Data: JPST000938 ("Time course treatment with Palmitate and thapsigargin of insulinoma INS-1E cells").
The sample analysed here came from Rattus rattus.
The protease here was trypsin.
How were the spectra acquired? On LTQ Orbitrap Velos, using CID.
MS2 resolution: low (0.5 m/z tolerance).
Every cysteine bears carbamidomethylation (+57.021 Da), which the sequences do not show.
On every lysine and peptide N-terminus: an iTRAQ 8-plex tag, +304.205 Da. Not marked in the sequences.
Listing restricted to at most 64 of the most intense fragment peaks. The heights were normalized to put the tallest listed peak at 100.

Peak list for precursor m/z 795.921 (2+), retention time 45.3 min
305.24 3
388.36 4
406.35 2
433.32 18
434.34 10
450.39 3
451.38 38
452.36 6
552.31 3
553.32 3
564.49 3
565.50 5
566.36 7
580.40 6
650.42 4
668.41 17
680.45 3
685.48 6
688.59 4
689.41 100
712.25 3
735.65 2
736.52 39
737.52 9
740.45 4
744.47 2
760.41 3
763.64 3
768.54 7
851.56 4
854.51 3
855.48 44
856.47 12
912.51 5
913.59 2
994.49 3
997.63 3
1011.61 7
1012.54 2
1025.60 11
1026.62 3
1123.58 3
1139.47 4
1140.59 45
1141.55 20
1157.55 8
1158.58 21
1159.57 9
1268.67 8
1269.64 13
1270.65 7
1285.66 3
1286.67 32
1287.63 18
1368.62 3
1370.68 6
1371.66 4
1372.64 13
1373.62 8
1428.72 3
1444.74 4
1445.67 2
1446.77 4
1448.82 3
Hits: {"QFCDGIDK": "99%"}
Explained intensity: 46%
Bond coverage: 7 of 7
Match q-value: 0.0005
Precursor neutral mass: 1589.827 Da
Order not fixed by the main ion series: none
Identified fragments: 433.32 is b1, 451.38 is y1, 452.36 is y1 isotope, 552.31 is a2, 566.36 is y2, 580.40 is b2, 736.52 is y4, 737.52 is y4 isotope, 740.45 is b3, 851.56 is y5, 855.48 is b4, 856.47 is b4 isotope, 912.51 is b5, 913.59 is b5 isotope, 994.49 is y6-NH3, 997.63 is a6, 1011.61 is y6, 1012.54 is y6 isotope, 1025.60 is b6, 1026.62 is b6 isotope, 1123.58 is b7-NH3, 1140.59 is b7, 1158.58 is y7, 1159.57 is y7 isotope